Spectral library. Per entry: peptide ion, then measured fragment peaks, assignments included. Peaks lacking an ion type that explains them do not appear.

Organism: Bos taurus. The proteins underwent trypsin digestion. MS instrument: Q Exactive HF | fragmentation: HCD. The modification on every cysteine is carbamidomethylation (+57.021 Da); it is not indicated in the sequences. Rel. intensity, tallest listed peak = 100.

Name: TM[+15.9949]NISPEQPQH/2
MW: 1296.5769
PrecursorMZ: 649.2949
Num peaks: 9
156.077 26 y1
249.090 96 b2
363.134 85 b3
381.187 100 y3
448.222 38 a4
476.218 26 b4
735.345 85 y6
822.371 99 y7
1049.498 49 y9
ID confidence: 99%

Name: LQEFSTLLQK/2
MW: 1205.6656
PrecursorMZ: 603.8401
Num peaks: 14
147.113 27 y1
225.124 23 b2-NH3
242.150 55 b2
258.146 15 y2-NH3
275.171 9 y2
371.191 16 b3
388.256 21 y3
538.292 24 y9-H2O 2+
595.321 12 p-NH3 2+
689.416 26 y6
836.494 37 y7
947.509 12 y8-H2O
965.530 100 y8
1076.571 16 y9-NH3
ID confidence: 99%